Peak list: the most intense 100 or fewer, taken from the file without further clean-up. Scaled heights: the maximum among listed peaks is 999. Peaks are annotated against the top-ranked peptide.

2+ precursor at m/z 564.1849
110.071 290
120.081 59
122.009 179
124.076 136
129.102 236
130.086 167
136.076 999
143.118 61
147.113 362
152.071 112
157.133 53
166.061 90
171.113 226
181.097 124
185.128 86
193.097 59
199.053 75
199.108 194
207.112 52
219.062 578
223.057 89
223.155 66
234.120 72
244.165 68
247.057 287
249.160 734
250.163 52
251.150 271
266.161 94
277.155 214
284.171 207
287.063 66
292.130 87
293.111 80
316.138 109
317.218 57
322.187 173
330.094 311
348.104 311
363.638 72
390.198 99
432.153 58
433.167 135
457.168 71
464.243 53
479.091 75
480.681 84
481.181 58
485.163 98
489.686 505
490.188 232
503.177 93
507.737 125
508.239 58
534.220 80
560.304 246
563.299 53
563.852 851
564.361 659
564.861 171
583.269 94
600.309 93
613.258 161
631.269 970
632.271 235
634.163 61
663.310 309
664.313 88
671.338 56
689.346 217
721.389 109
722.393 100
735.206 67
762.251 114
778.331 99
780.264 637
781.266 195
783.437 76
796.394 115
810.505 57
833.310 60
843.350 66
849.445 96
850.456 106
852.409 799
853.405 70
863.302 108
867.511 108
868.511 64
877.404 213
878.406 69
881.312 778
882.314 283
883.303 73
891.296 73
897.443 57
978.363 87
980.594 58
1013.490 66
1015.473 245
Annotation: 147.113 -> y_1 +K, 284.171 -> y_2 +H, 433.167 -> y_3 +C[Methylthio], 534.220 -> y_4 +T, 631.269 -> y_5 +P, 316.138 -> y_5++, 780.264 -> y_6 +C[Methylthio], 881.312 -> y_7 +T, 978.363 -> y_8 +P, 489.686 -> y_8++, 247.057 -> b_2 +C[Methylthio]P, 348.104 -> b_3 +T, 129.102 -> y_1-H2O, 130.086 -> y_1-NH3, 266.161 -> y_2-H2O, 613.258 -> y_5-H2O, 762.251 -> y_6-H2O, 863.302 -> y_7-H2O, 432.153 -> y_7-H2O++, 480.681 -> y_8-H2O++, 330.094 -> b_3-H2O, 479.091 -> b_4-H2O, 122.009 -> a_1, 219.062 -> a_2, 171.113 -> internal-PT-CO, 181.097 -> internal-PT-H2O, 199.108 -> internal-PT, 287.063 -> internal-C[Methylthio]H, 485.163 -> internal-PTC[Methylthio]H, 110.071 -> immonium H, 481.181 -> y_8-H2O++ iso1, 490.188 -> y_8++ iso1, 632.271 -> y_5 iso1, 781.266 -> y_6 iso1, 882.314 -> y_7 iso1
Putative peptide: C[Methylthio]PTC[Methylthio]PTC[Methylthio]HK
Chance of being right: 0.99
Theoretical neutral mass: 1126.3560 Da | Explained intensity: 46% | Measured neutral mass: 1126.355 Da

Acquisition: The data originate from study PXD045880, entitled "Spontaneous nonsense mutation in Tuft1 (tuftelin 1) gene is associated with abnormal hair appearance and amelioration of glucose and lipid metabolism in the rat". The sample material stems from Rattus norvegicus. Sample conditions: strain: BXH6 recombinant inbred; material: liver; genotype: Tuft1 nonsense mutant. The sample was digested using trypsin. Instrument = Orbitrap Exploris 480; fragmentation = HCD.